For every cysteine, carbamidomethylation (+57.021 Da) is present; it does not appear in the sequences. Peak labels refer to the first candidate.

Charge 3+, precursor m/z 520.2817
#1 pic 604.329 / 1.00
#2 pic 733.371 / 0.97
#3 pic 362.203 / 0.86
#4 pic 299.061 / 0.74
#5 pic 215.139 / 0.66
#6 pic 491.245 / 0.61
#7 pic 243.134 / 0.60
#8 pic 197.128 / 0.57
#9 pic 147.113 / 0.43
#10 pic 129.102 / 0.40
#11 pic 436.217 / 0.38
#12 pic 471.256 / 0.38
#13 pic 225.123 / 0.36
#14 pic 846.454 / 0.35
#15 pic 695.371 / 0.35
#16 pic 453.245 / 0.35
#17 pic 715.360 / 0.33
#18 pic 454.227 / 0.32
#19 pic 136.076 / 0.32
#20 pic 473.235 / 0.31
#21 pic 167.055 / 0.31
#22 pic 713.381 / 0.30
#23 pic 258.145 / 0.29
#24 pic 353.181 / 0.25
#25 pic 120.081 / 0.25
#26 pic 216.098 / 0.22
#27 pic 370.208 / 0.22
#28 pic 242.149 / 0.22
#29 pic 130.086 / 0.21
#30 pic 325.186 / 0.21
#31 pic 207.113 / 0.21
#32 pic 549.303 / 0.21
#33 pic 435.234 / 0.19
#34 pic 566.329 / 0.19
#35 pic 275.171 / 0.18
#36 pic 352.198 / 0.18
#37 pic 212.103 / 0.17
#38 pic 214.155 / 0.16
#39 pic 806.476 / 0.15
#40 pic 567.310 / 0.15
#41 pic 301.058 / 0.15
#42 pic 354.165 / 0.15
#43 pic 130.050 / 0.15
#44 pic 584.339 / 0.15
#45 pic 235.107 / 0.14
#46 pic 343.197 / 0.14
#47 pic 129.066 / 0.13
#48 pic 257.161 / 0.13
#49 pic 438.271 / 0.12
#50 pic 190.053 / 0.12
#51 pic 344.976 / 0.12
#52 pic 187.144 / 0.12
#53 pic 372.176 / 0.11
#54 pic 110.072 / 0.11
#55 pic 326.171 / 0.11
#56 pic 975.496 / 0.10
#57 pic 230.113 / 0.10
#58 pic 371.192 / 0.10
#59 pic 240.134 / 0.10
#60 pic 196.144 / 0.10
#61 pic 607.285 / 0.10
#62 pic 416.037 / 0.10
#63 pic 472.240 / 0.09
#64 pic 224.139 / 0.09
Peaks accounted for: 147.113 = y1, 275.171 = y2, 362.203 = y3, 491.245 = y4, 604.329 = y5, 733.371 = y6, 846.454 = y7, 975.496 = y8, 242.149 = b2, 370.208 = b3, 471.256 = b4, 584.339 = b5, 713.381 = b6, 129.102 = y1-H2O, 130.086 = y1-NH3, 257.161 = y2-H2O, 258.145 = y2-NH3, 473.235 = y4-H2O, 715.360 = y6-H2O, 224.139 = b2-H2O, 225.123 = b2-NH3, 352.198 = b3-H2O, 353.181 = b3-NH3, 453.245 = b4-H2O, 454.227 = b4-NH3, 566.329 = b5-H2O, 567.310 = b5-NH3, 695.371 = b6-H2O, 214.155 = a2, 187.144 = int TL-CO, 197.128 = int TL-H2O, 212.103 = int QT-H2O, 215.139 = int TL, 216.098 = int SQ, 230.113 = int QT, 243.134 = int LE, 325.186 = int LQT-H2O, 343.197 = int LQT, 354.165 = int EIE-H2O, 372.176 = int EIE, 472.240 = int QTLE
Peptide call: QLQTLEIELESQK
Confidence: very strong, 99%
Formula: C67H115N17O25 | Monoisotopic mass: 1557.8250 Da | Explained intensity: 75% | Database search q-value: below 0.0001 | Taxon: Dicentrarchus labrax | Order not shown by the fragments: Q1-L2

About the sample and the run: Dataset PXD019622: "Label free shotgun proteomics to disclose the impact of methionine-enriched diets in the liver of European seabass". Taxonomy: Dicentrarchus labrax. Recorded for this sample: material: liver; time: 85 days of feeding. Protease: trypsin. Analysis was carried out on Q Exactive.